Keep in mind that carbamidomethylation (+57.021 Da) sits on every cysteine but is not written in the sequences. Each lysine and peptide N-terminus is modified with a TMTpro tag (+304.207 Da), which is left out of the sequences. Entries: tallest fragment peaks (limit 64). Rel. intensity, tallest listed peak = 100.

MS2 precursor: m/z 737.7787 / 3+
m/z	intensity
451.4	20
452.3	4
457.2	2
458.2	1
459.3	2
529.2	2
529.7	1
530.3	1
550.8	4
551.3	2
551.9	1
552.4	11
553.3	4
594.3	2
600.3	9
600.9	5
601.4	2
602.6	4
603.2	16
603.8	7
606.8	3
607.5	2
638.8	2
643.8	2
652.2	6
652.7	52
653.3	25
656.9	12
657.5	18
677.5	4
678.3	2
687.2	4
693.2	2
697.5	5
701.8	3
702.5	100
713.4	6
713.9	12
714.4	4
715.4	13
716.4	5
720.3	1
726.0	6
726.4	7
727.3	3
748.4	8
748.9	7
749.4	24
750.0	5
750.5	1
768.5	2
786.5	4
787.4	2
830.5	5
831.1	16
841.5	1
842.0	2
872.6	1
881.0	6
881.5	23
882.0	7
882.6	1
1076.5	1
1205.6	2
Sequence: GLSQPELAVLLAYTK
Estimated probability: 90%
Formula: C90[13C]14H173N19[15N]4O28 | Theoretical neutral mass: 2210.3172 Da | Explained intensity: 26% | Cleavages seen: 6 of 14 | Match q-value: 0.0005 | Source protein: NAD-specific glutamate dehydrogenase, large form (KY5_3163c, A0A291Q8Z4) | Protein positions: 1305-1319 | Protein's organism: Streptomyces formicae | Precursor neutral mass: 2210.314 Da | Residues the ladder does not order: G1-V9
Identified fragments:
  451.4 y1
  452.3 y1 iso1
  552.4 y2
  553.3 y2 iso1
  600.3 b9²⁺
  656.9 b10²⁺
  697.5 y3-H2O
  713.9 b11²⁺
  715.4 y3
  716.4 y3 iso1
  749.4 b12²⁺
  786.5 y4
  830.5 b13²⁺
  881.0 b14²⁺

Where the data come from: The sample material stems from Streptomyces formicae. Proteolysis was carried out with trypsin. MS instrument: Orbitrap Eclipse | fragmentation: CID. MS2 resolution: low (0.5 m/z tolerance).